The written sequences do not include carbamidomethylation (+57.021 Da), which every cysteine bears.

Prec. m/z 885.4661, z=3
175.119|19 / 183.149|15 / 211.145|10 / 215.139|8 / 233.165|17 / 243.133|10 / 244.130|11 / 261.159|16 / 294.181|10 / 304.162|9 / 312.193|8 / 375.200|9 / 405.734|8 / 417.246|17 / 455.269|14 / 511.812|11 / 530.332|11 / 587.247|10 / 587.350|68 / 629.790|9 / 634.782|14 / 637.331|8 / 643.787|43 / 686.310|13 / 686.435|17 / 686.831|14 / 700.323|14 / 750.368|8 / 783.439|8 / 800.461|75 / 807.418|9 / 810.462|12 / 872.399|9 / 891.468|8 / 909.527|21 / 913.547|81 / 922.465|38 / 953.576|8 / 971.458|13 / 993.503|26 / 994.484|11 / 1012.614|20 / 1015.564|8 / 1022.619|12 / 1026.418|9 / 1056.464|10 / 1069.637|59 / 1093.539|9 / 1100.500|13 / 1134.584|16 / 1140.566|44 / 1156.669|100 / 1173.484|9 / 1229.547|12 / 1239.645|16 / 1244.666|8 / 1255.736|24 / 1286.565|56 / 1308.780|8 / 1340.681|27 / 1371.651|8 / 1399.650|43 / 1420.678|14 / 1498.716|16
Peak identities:
y1 +R 175.119
y2 +E 304.162
y3 +I 417.246
y4 +I 530.332
y5 +G 587.350
y5++ 294.181
y7 +NV 800.461
y8 +L 913.547
y9 +V 1012.614
y10 +G 1069.637
y11 +S 1156.669
y12 +V 1255.736
b2 +IF 261.159
b9 971.458
b10 +E 1100.500
b11 +E 1229.547
b12 +G 1286.565
b12++ 643.787
b13 +L 1399.650
b13++ 700.323
b14 +V 1498.716
y7-NH3 783.439
b12-H2O++ 634.782
a2 233.165
a13 1371.651
int IE-CO 215.139
int IE 243.133
int VSG 244.130
Call: IFTGNSHDVEEGLVSGVLNVGIIER (firm)
Chemical formula: C116H188N32O39
Calculated monoisotopic mass: 2653.3711 Da
Error: +2.0 ppm
Share of listed intensity explained: 62%
Taxon: Aquifex aeolicus
Precursor neutral mass: 2653.376 Da
Probably co-isolated: GYPITVFAPYLESASR (2+), giving y8 922.465, y9 993.503, y10 1140.566, y11 1239.645, y12 1340.681

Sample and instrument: This sample is of Aquifex aeolicus origin. Recorded for this sample: strain: VF5; material: cells; medium: SME mineral medium with thiosulfate under H2/CO2; time: late exponential phase; extract: total protein extract (5% SDS), S-Trap digestion. Cleaved with trypsin. Data were collected with HCD fragmentation on Q Exactive.